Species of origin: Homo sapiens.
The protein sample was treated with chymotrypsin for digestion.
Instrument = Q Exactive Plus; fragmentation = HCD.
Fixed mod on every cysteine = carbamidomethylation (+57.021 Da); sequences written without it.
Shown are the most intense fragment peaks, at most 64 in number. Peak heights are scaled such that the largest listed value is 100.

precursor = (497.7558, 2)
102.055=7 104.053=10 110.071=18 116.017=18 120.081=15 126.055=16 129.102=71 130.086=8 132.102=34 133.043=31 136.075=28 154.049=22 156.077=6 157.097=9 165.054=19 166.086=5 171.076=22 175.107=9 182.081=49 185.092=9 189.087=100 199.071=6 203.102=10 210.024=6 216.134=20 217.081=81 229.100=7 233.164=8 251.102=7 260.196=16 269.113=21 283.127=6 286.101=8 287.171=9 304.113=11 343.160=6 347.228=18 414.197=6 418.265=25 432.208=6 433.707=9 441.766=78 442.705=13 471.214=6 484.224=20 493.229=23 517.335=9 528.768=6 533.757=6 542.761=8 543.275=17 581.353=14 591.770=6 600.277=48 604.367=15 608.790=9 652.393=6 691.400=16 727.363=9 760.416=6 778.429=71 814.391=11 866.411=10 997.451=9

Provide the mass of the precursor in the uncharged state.
The neutral mass is 993.497 Da, from (m/z − 1.00728) × 2.

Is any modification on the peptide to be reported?
No reportable modification.

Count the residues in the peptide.
Number of residues: 10.

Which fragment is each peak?
m/z 132.102: y1
m/z 260.196: y2
m/z 347.228: y3
m/z 418.265: y4
m/z 517.335: y5
m/z 604.367: y6
m/z 691.400: y7
m/z 778.429: y8
m/z 217.081: b2
m/z 304.113: b3
m/z 432.208: b9²⁺
m/z 760.416: y8-H2O
m/z 199.071: b2-H2O
m/z 286.101: b3-H2O
m/z 189.087: a2
m/z 287.171: internal ASK
m/z 102.055: imm E

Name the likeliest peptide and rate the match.
1) SESSSVASKL: 99%

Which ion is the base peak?
That's a2 at m/z 189.087, in other words the first 2 residues (SE), charge 1+, minus CO.

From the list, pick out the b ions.
b2, b3 and b9.

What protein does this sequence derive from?
Sodium channel protein type 2 subunit alpha (SCN2A, Q99250), residues 484 to 493.